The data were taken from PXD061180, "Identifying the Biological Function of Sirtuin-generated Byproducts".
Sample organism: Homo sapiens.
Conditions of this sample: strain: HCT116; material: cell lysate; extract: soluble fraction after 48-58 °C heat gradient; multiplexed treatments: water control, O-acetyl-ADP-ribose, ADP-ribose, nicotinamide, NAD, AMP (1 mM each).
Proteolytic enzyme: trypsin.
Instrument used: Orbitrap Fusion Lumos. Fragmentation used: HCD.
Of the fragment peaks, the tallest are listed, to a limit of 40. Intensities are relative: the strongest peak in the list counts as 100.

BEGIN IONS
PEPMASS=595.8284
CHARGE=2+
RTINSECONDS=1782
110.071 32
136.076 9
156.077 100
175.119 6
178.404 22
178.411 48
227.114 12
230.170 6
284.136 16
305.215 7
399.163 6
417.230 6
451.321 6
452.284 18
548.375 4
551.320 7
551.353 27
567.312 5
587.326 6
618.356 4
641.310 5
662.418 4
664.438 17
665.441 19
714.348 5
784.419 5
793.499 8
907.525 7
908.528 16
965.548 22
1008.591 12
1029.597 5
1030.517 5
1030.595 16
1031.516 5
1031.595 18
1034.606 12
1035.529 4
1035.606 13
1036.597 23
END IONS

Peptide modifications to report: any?
Yes, modified as follows: a TMTpro tag on the N-terminus.

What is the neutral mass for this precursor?
1189.642 Da. Working: subtract the proton mass 1.00728 from the m/z, then multiply by 2.

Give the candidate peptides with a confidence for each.
(tmtpro)-FVLQDGAH, secure, 99%

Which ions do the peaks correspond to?
110.071 immonium H; 156.077 y1; 227.114 y2; 284.136 y3; 305.215 tag ion; 399.163 y4; 452.284 b1; 551.353 b2; 664.438 b3; 907.525 b5

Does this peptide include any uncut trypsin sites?
It has none.